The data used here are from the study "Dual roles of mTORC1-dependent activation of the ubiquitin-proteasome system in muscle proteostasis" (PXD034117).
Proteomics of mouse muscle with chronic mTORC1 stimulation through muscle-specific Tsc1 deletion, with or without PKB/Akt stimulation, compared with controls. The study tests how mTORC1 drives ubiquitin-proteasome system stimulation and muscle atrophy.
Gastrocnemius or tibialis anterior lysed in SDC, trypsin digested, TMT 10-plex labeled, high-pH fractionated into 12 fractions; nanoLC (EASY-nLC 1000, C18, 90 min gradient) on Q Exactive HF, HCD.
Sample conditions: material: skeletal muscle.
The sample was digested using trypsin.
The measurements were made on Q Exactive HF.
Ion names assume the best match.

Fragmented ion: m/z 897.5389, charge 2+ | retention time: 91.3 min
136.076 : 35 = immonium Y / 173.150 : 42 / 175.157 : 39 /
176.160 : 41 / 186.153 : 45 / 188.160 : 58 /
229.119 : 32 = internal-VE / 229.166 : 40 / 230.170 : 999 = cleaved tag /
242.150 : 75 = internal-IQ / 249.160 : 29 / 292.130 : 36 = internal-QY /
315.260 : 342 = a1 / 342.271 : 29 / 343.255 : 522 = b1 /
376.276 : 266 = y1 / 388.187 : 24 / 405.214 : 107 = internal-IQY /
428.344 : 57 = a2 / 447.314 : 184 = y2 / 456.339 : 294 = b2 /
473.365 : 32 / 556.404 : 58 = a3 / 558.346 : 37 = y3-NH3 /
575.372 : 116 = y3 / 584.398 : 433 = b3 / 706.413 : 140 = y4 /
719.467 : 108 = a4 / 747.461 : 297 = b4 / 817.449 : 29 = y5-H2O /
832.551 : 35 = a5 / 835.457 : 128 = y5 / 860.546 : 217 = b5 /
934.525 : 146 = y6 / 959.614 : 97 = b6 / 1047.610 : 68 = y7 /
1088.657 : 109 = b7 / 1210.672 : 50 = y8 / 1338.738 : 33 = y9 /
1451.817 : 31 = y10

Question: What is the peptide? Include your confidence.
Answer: [TMT6plex]-IIQYIVEMQAK[TMT6plex] (confidence 99%)

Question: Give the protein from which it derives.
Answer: Titin (Ttn, A2ASS6), residues 24951 to 24961; it is shared, with other genes numbering 1.

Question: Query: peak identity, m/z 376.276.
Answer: Peak m/z 376.276 -> y1: the last residue (K), charge 1+.

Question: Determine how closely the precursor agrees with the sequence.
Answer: theoretical_mz=897.5336; error=+5.9 ppm.

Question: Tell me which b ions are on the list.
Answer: b1, b2, b3, b4, b5, b6 and b7.